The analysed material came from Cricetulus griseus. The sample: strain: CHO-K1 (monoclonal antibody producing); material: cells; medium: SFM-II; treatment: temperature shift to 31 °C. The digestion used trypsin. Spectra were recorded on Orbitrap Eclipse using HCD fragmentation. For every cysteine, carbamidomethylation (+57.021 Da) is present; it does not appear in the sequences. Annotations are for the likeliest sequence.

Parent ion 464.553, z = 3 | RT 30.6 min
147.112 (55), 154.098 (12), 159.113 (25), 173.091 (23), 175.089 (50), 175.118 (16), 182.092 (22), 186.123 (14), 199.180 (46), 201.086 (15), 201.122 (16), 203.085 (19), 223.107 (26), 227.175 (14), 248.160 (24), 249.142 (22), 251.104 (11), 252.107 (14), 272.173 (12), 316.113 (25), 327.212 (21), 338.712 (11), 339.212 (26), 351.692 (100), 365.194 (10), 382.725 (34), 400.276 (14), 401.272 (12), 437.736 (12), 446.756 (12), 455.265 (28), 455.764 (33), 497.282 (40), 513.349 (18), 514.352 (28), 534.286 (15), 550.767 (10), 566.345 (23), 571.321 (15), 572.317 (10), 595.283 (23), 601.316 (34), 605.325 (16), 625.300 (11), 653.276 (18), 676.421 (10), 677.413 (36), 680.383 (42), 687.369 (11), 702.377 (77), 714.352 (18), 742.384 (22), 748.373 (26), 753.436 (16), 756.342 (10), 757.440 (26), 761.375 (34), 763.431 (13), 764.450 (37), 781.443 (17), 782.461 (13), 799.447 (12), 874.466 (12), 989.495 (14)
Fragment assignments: 147.11 (y1), 761.38 (y7), 874.47 (y8), 437.74 (y8++), 989.50 (y9), 595.28 (y11++), 203.09 (b2), 201.12 (y2-NH3), 571.32 (y5-H2O), 550.77 (y10-H2O++), 175.09 (a2)
Peptide: AMAEDLGDQDKAK, probable
Modified residues: none
Formula: C56H94N16O23S
Bond coverage: 5 of 12
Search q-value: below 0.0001
Neutral mass: 1390.637 Da
Stretches of unproven order: A1-M2, A3-E4, G7-A12